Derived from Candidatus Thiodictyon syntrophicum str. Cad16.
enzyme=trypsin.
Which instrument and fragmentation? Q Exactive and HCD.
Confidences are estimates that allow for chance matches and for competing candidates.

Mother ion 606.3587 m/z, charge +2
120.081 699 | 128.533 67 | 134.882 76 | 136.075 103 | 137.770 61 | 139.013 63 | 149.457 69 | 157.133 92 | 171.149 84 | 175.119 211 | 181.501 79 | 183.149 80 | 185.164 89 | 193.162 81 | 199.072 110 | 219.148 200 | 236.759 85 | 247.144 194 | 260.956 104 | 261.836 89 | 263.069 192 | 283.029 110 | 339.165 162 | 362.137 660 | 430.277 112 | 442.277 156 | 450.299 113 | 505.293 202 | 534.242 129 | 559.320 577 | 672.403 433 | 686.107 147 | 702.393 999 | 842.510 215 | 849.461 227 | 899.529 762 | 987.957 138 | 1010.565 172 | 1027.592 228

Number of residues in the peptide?
The peptide is 12 residues long.

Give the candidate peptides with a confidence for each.
LAQGGLLEAAIR (near certain, 99%)

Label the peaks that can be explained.
157.133: a2 | 175.119: y1 | 430.277: y4 | 505.293: y10-18^2+ | 559.320: y5 | 672.403: y6 | 842.510: y8 | 899.529: y9 | 1010.565: y10-17 | 1027.592: y10

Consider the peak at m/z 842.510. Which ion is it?
m/z 842.510 is due to y8, that is, the last 8 residues (GLLEAAIR), charge 1+.

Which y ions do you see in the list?
y1, y4, y5, y6, y8, y9 and y10.

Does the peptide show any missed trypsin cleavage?
Missed sites: 0.